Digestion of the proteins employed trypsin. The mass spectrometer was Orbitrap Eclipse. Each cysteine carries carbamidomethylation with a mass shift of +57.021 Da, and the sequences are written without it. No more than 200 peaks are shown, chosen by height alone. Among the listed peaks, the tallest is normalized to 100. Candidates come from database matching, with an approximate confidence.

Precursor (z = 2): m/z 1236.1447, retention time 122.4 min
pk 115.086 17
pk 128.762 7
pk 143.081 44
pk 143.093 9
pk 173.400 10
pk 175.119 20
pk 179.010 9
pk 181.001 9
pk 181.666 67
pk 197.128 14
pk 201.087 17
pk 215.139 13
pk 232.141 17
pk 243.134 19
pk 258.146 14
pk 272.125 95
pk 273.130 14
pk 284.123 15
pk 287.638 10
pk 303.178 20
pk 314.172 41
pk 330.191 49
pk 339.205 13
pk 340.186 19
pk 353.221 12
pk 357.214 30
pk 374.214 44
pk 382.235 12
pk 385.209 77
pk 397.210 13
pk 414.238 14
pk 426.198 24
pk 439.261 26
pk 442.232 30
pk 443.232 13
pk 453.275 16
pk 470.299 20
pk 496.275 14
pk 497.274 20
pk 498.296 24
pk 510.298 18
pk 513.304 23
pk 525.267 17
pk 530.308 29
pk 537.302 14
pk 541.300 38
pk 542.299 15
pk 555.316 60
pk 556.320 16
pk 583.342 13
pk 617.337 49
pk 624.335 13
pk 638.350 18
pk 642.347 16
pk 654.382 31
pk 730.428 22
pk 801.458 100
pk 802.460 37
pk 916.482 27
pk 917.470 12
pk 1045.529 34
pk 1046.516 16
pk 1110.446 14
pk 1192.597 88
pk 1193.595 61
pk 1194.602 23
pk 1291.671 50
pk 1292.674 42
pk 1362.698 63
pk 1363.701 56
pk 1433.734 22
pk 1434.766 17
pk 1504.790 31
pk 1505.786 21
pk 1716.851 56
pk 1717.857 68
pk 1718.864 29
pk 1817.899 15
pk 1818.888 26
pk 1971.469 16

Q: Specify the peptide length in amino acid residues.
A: 26 amino acid residues.

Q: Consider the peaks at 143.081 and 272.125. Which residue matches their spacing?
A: A residue mass of 129.043, that of glutamate (E), matches the observed gap of 129.044.

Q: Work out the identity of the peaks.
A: y1 +R 175.119, y2 +G 232.141, y3 +A 303.178, y4 +A 374.214, y6 +GV 530.308, y7 +S 617.337, y8 +L 730.428, y9 +A 801.458, y10 +D 916.482, y11 +E 1045.529, y12 +F 1192.597, y13 +V 1291.671, y14 +A 1362.698, y15 +A 1433.734, y16 +A 1504.790, y18 +PD 1716.851, y19 +T 1817.899, b2 +AA 143.081, b3 +E 272.125, b4 +L 385.209, b5 +L 498.296, b6 +G 555.316, b7 +V 654.382, b6-H2O 537.302, a2 115.086, a4 357.214, a5 470.299, int AE 201.087, int EL-CO 215.139, int EL 243.134, int GVT 258.146, int PDA 284.123, int AEL 314.172, int PDAAA 426.198, int PDAAAV 525.267, b3 iso1 273.130, b6 iso1 556.320, y9 iso1 802.460, y12 iso1 1193.595, y12 iso2 1194.602, y13 iso1 1292.674, y14 iso1 1363.701, y16 iso1 1505.786, y18 iso1 1717.857, y18 iso2 1718.864, y19 iso1 1818.888

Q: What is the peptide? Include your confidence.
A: AAELLGVTPDAAAVFEDALSGVAAGR
Confidence: 0.99

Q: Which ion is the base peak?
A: The peak at m/z 801.458 is the ion y9, which here means the last 9 residues (ALSGVAAGR), charge 1+.

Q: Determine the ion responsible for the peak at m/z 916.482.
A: You are looking at y10 at m/z 916.482, which corresponds to the last 10 residues (DALSGVAAGR), charge 1+.